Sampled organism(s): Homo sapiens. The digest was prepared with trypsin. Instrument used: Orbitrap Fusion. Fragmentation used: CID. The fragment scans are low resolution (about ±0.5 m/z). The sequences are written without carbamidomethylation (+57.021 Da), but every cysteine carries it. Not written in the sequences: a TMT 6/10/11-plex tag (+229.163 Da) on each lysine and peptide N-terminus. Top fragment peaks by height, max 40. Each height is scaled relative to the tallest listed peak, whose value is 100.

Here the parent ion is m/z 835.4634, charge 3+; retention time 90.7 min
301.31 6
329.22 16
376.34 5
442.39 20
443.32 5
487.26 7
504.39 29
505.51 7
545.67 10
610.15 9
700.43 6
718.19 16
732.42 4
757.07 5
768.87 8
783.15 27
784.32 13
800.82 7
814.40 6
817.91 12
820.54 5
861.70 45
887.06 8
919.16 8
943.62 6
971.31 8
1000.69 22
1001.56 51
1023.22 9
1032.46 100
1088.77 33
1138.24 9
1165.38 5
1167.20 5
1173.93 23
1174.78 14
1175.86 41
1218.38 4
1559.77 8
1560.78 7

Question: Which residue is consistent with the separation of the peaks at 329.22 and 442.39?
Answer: Between the peaks lies a gap of 113.17, matching leucine or isoleucine (L/I), for which the residue mass is 113.08.

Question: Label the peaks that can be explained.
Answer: 301.31: a1 | 329.22: b1 | 376.34: y1 | 442.39: b2 | 443.32: b2 isotope | 487.26: y2-NH3 | 504.39: y2 | 505.51: y2 isotope | 545.67: y5++ | 610.15: y6++ | 718.19: y8++ | 732.42: y4 | 861.70: y11++ | 887.06: b12++ | 919.16: y12++ | 943.62: b13++ | 1023.22: y14-H2O++ | 1032.46: y14++ | 1088.77: y15++

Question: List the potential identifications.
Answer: VIPEDASESEEKLDQK [secure]

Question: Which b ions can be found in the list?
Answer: b1, b2, b12 and b13.

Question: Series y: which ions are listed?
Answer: y1, y2, y4, y5, y6, y8, y11, y12, y14 and y15.